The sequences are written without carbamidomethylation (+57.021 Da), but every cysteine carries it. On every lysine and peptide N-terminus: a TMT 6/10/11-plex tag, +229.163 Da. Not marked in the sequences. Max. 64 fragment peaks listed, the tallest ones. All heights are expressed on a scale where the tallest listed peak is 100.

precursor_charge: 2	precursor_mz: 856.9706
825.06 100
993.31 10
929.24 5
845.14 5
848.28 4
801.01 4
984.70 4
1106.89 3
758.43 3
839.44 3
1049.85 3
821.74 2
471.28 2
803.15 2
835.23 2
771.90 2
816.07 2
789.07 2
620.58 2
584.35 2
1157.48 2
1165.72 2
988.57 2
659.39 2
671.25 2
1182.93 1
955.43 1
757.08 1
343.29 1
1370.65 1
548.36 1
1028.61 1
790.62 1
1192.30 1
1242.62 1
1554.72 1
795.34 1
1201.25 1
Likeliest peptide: LQGMVTETTM(ox)K (fairly confident, 90%)
PTMs: oxidation on M10; Theoretical neutral mass: 1711.9254 Da; Precursor error: +0.7 ppm; Share of listed intensity explained: 6%; Cleavages seen: 5 of 10; Protein match: Kinesin-like protein KIF23 (KIF23, Q02241); Location: 614-624; Species: Homo sapiens; Measured neutral mass: 1711.927 Da; Residues the ladder does not order: G3-M4, T6-E7, T8-K11
Ions assigned: 343.29 b1, 471.28 b2, 659.39 b4, 758.43 b5, 988.57 b7, 584.35 y8-H2O^2+

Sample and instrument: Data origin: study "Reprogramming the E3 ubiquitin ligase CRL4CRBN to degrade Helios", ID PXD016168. Species: Homo sapiens. The sample: run type: fraction series; strain: Jurkat; material: cells; health: T-cell acute lymphoblastic leukemia cell line; time: 4 hours; tmt channels: vehicle (DMSO) x3, ALV1 1 µM, ALV2 1 µM; fraction: 11. The digestion used trypsin. Tandem mass spectra were obtained on Orbitrap Fusion Lumos by means of CID fragmentation. Fragments were measured at unit resolution, so match them within 0.5 m/z.